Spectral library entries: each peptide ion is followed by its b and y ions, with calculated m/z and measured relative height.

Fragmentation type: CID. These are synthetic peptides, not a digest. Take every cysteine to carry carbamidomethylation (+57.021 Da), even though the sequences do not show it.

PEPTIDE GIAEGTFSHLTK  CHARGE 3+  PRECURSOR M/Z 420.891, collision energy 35
<peaks>
{147.113, 3} y1
{171.113, 638} b2
{242.150, 149} b3
{248.160, 10} y2
{293.171, 7} y5²⁺
{361.245, 10} y3
{366.706, 39} y6²⁺
{371.193, 116} b4
{428.214, 4} b5
{445.740, 588} y8²⁺
{498.303, 7} y4
{507.256, 4} b10²⁺
{510.261, 865} y9²⁺
{529.262, 12} b6
{545.780, 10000} y10²⁺
{585.336, 28} y5
{676.330, 13} b7
{732.404, 11} y6
{833.452, 1} y7
{890.473, 14} y8
{1013.505, 1} b10
</peaks>

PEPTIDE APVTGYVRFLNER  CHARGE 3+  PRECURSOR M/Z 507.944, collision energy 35
<peaks>
{152.584, 2} y2²⁺
{169.097, 1131} b2
{175.119, 135} y1
{266.148, 2} y4²⁺
{268.166, 816} b3
{304.162, 82} y2
{369.213, 574} b4
{417.733, 353} y6²⁺
{418.204, 353} y3
{422.737, 155} b8²⁺
{426.235, 105} b5
{467.267, 315} y7²⁺
{496.272, 772} b9²⁺
{531.289, 67} y4
{548.799, 720} y8²⁺
{552.814, 82} b10²⁺
{577.309, 7581} y9²⁺
{589.298, 62} b6
{674.356, 267} b12²⁺
{677.367, 10000} y11²⁺
{688.366, 85} b7
{725.894, 2391} y12²⁺
{844.468, 12} b8
{933.526, 2} y7
{991.536, 9} b9
{1104.620, 7} b10
{1153.611, 3} y9
</peaks>

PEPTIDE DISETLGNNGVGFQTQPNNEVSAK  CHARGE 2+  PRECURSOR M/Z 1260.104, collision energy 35
<peaks>
{404.250, 231} y4
{445.193, 31} b4
{533.293, 181} y5
{546.241, 67} b5
{647.336, 283} y6
{659.325, 252} b6
{710.347, 26} y13²⁺
{716.346, 106} b7
{761.379, 118} y7
{788.392, 39} y15²⁺
{830.389, 209} b8
{845.413, 31} y16²⁺
{858.432, 10000} y8
{902.435, 40} y17²⁺
{930.945, 219} y18²⁺
{944.432, 393} b9
{986.490, 1190} y9
{987.487, 1083} y19²⁺
{1001.453, 374} b10
{1038.011, 868} y20²⁺
{1087.538, 1626} y10
{1100.522, 1058} b11
{1102.533, 386} y21²⁺
{1146.049, 1228} y22²⁺
{1157.543, 181} b12
{1202.591, 156} y23²⁺
{1215.596, 1399} y11
{1304.612, 347} b13
{1362.665, 484} y12
{1419.686, 5049} y13
{1432.670, 506} b14
{1518.755, 385} y14
{1533.718, 447} b15
{1575.776, 1288} y15
{1661.777, 2693} b16
{1689.819, 960} y16
{1758.829, 62} b17
{1803.862, 243} y17
{1860.883, 911} y18
{1872.872, 98} b18
{1973.968, 106} y19
{1986.915, 65} b19
</peaks>

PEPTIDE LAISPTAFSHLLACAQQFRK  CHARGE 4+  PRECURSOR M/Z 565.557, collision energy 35
<peaks>
{185.128, 964} b2
{193.452, 1} y4³⁺
{225.645, 30} y3²⁺
{236.138, 6} y5³⁺
{298.213, 333} b3
{303.214, 17} y2
{313.161, 11} y7³⁺
{353.703, 20} y5²⁺
{385.245, 308} b4
{389.222, 44} y6²⁺
{412.229, 26} y10³⁺
{450.282, 79} y3
{482.297, 49} b5
{535.949, 117} y13³⁺
{559.628, 41} y14³⁺
{578.341, 33} y4
{583.345, 34} b6
{593.310, 195} y15³⁺
{617.840, 79} y10²⁺
{626.358, 10000} b12²⁺
{654.382, 54} b7
{661.877, 45} b13²⁺
{686.369, 330} y11²⁺
{706.399, 61} y5
{729.885, 115} y12²⁺
{777.411, 43} b15²⁺
{777.437, 43} y6
{801.451, 21} b8
{803.420, 298} y13²⁺
{838.938, 202} y14²⁺
{841.440, 29} b16²⁺
{888.483, 22} b9
{889.462, 146} y15²⁺
{905.469, 14} b17²⁺
{937.467, 18} y7
{937.988, 835} y16²⁺
{979.004, 1} b18²⁺
{1008.504, 6} y8
{1025.542, 12} b10
{1073.565, 1} y19²⁺
{1138.625, 4} b11
</peaks>

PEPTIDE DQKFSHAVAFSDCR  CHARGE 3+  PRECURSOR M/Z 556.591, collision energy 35
<peaks>
{168.078, 10} y2²⁺
{175.119, 312} y1
{186.598, 65} b3²⁺
{225.592, 112} y3²⁺
{244.093, 1780} b2
{260.132, 156} b4²⁺
{303.648, 90} b5²⁺
{335.150, 4897} y2
{342.642, 478} y5²⁺
{372.177, 1121} b6²⁺
{372.188, 1121} b3
{378.161, 183} y6²⁺
{407.696, 2278} b7²⁺
{427.695, 396} y7²⁺
{450.177, 1423} y3
{457.230, 3518} b8²⁺
{463.213, 411} y8²⁺
{492.749, 2363} b9²⁺
{519.256, 986} b4
{531.743, 699} y9²⁺
{537.209, 3494} y4
{566.283, 1078} b10²⁺
{575.259, 378} y10²⁺
{606.288, 114} b5
{609.799, 1378} b11²⁺
{648.793, 895} y11²⁺
{667.312, 4055} b12²⁺
{684.277, 4016} y5
{712.841, 10000} y12²⁺
{743.347, 743} b6
{747.328, 322} b13²⁺
{755.314, 5264} y6
{776.870, 163} y13²⁺
{814.384, 465} b7
{854.383, 1422} y7
{913.453, 446} b8
{925.420, 504} y8
{984.490, 658} b9
{1131.558, 33} b10
{1149.511, 30} y10
{1218.590, 7} b11
</peaks>

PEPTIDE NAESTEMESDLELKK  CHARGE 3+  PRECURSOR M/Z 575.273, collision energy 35
<peaks>
{186.087, 732} b2
{259.171, 35} y4²⁺
{275.208, 140} y2
{315.130, 702} b3
{373.226, 69} y6²⁺
{388.292, 88} y3
{402.162, 111} b4
{481.264, 136} y8²⁺
{503.210, 89} b5
{517.334, 126} y4
{546.784, 936} y9²⁺
{611.305, 873} y10²⁺
{630.419, 167} y5
{632.252, 61} b6
{661.829, 1482} y11²⁺
{705.345, 7305} y12²⁺
{745.445, 111} y6
{763.293, 231} b7
{769.866, 10000} y13²⁺
{789.354, 217} b14²⁺
{805.385, 2786} y14²⁺
{832.477, 77} y7
{892.335, 34} b8
{961.520, 37} y8
{979.367, 14} b9
{1092.561, 29} y9
{1094.394, 22} b10
{1221.603, 16} y10
{1336.521, 9} b12
{1449.605, 8} b13
</peaks>

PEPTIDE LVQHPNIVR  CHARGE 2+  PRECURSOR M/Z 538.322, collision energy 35
<peaks>
{175.119, 521} y1
{213.160, 687} b2
{239.642, 47} b4²⁺
{251.161, 37} y4²⁺
{274.187, 322} y2
{288.169, 9} b5²⁺
{341.218, 911} b3
{368.217, 1219} y6²⁺
{387.271, 120} y3
{401.732, 28} b7²⁺
{432.246, 2251} y7²⁺
{451.266, 324} b8²⁺
{478.277, 2771} b4
{481.780, 1710} y8²⁺
{501.314, 336} y4
{575.330, 141} b5
{598.367, 10000} y5
{689.373, 114} b6
{735.426, 5752} y6
{802.457, 439} b7
{863.485, 2556} y7
{901.525, 920} b8
{962.553, 67} y8
</peaks>

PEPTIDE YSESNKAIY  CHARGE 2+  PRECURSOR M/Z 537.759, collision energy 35
<peaks>
{182.081, 3940} y1
{251.103, 849} b2
{295.165, 1780} y2
{348.190, 397} y6²⁺
{355.161, 381} b6²⁺
{366.202, 152} y3
{380.145, 224} b3
{390.680, 1379} b7²⁺
{412.711, 171} y7²⁺
{447.222, 8115} b8²⁺
{456.227, 660} y8²⁺
{467.177, 156} b4
{494.297, 291} y4
{581.220, 171} b5
{608.340, 442} y5
{695.372, 1323} y6
{709.315, 924} b6
{780.352, 4209} b7
{824.415, 2080} y7
{893.436, 10000} b8
{911.447, 637} y8
</peaks>

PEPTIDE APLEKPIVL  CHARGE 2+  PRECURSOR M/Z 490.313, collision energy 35
<peaks>
{169.097, 806} b2
{231.170, 1133} y2
{270.163, 5} b5²⁺
{282.181, 703} b3
{285.205, 8} y5²⁺
{318.689, 18} b6²⁺
{344.254, 62} y3
{375.231, 605} b7²⁺
{406.268, 1487} y7²⁺
{411.224, 9028} b4
{424.766, 8789} b8²⁺
{441.307, 673} y4
{454.794, 10000} y8²⁺
{539.319, 453} b5
{569.402, 1202} y5
{636.372, 71} b6
{698.445, 2292} y6
{749.456, 2600} b7
{811.529, 3420} y7
{848.524, 4468} b8
{908.582, 112} y8
</peaks>